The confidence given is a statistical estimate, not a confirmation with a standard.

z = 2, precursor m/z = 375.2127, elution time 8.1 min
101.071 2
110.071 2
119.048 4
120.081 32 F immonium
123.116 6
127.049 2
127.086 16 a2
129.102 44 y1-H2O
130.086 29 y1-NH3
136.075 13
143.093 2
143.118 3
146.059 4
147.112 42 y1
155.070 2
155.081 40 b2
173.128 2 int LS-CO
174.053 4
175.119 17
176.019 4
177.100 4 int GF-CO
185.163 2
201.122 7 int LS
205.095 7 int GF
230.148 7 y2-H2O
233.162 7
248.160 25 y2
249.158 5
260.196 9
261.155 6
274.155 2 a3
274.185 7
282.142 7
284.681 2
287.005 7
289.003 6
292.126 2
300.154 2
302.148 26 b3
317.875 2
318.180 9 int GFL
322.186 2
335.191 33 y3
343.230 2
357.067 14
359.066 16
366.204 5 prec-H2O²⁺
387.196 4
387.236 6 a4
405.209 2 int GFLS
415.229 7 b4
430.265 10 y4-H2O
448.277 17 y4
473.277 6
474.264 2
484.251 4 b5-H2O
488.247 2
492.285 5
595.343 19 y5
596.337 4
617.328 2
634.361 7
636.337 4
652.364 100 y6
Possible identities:
#1 PGFLSTK	99%
PTMs: none
Molecular formula: C35H56N8O10
Monoisotopic mass: 748.4119 Da
Explained intensity: 71%
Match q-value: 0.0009
Protein match: Glutamate dehydrogenase 2 (glud2, Q54VI3)
Species: Dictyostelium discoideum
Neutral mass: 748.411 Da
Cleavage: one end was not made by the enzyme

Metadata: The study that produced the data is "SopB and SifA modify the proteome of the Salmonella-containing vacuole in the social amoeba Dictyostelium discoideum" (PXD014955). The study covers Dictyostelium discoideum and Salmonella enterica subsp. enterica serovar Typhimurium str. 14028S. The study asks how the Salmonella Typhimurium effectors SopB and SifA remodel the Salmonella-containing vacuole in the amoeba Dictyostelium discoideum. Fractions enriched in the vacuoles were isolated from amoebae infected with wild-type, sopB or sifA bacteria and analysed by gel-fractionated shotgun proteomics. Sample details: fraction: gel slice 3. Protease: trypsin. Spectra were recorded on Q Exactive using HCD fragmentation.